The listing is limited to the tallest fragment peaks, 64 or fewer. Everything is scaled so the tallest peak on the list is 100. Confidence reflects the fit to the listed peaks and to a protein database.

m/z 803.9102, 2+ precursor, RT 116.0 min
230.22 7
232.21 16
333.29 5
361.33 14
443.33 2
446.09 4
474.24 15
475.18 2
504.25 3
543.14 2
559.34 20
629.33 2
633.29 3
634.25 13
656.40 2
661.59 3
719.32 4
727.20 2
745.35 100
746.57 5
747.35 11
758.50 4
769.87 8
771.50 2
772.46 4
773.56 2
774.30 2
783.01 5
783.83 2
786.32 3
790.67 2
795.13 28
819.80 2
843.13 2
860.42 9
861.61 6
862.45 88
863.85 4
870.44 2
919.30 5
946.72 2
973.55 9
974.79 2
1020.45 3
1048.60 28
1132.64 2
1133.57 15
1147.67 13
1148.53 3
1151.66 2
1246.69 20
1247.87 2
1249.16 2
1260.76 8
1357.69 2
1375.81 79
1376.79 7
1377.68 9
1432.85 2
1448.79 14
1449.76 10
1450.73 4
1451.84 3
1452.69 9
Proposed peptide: (tmt)-MIC(cam)LDGEVLDGR
Confidence in the match: very high
Other candidates: none
Elemental formula: C64[13C]4H116N17[15N]O22S2
Monoisotopic mass: 1605.8058 Da
Mass error: +0.1 ppm
Explained intensity: 78%
Bond coverage: 10 of 11
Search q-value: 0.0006
Organism: Paratrimastix pyriformis
Neutral mass: 1605.806 Da
Order not shown by the fragments: G6-E7
Interpreted peaks: 232.21 = y2, 333.29 = a1, 361.33 = b1, 443.33 = y4-NH3, 474.24 = b2, 475.18 = b2 M+1, 559.34 = y5, 634.25 = b3, 719.32 = a4, 745.35 = y7, 747.35 = b4, 795.13 = prec-H2O++, 860.42 = y8, 861.61 = y8 M+1, 862.45 = b5, 973.55 = y9, 1048.60 = b7, 1133.57 = y10, 1147.67 = b8, 1148.53 = b8 M+1, 1246.69 = y11, 1247.87 = y11 M+1, 1260.76 = b9, 1357.69 = b10-H2O, 1375.81 = b10, 1376.79 = b10 M+1, 1432.85 = b11

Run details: Organism(s): Paratrimastix pyriformis. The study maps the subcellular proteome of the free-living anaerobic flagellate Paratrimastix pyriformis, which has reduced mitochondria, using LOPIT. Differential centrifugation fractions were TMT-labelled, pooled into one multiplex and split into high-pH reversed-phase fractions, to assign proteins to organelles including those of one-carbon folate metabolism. Sample conditions: material: cells; tmt channels: differential centrifugation subcellular fractions (LOPIT). Protease used: trypsin. Tandem mass spectra were obtained on Orbitrap Fusion by means of CID fragmentation. MS2 resolution: low (0.5 m/z tolerance).